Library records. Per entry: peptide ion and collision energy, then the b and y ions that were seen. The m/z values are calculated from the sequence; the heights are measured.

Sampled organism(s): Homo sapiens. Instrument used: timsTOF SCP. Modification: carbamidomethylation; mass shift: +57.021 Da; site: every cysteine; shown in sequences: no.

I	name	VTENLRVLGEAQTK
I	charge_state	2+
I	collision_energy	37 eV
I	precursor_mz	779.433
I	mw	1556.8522
(248.160, 0.721) [y2]
(376.219, 0.817) [y3]
(447.256, 0.461) [y4]
(633.320, 0.625) [y6]
(713.394, 0.087) [b6]
(746.404, 1.000) [y7]
(812.462, 0.721) [b7]
(845.473, 0.385) [y8]
(925.547, 0.654) [b8]
(982.568, 0.212) [b9]

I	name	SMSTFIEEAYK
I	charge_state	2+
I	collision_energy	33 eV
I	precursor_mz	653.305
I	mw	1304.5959
(219.080, 0.704) [b2]
(310.176, 0.775) [y2]
(381.213, 0.694) [y3]
(407.159, 0.806) [b4]
(510.256, 0.551) [y4]
(554.228, 1.000) [b5]
(639.298, 0.612) [y5]
(752.383, 0.908) [y6]
(796.355, 0.194) [b7]
(899.451, 0.888) [y7]
(1000.499, 0.837) [y8]
(1087.531, 0.949) [y9]

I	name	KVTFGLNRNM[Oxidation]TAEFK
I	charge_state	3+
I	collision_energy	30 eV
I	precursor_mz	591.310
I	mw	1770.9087
(294.181, 0.515) [y2]
(476.287, 0.250) [b4]
(533.308, 0.765) [b5]
(563.769, 1.000) [y9++]
(595.309, 0.258) [y5]
(648.822, 0.591) [y11++]
(675.353, 0.833) [b12++]
(722.356, 0.447) [y12++]
(739.875, 0.591) [b13++]
(742.344, 0.182) [y6]
(772.880, 0.636) [y13++]
(822.414, 0.924) [y14++]
(856.387, 0.432) [y7]

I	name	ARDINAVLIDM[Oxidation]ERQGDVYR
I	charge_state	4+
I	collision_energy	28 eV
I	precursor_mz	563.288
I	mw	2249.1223
(343.172, 0.486) [b3]
(370.706, 0.446) [b7++]
(437.251, 0.215) [y3]
(511.754, 0.678) [y8++]
(570.299, 0.955) [b5]
(585.272, 0.525) [y9++]
(641.337, 0.825) [b6]
(642.786, 0.870) [y10++]
(699.328, 1.000) [y11++]
(737.358, 0.356) [y6]
(740.405, 0.424) [b7]
(755.870, 0.571) [y12++]
(805.404, 0.571) [y13++]
(840.922, 0.469) [y14++]
(853.489, 0.271) [b8]
(966.573, 0.164) [b9]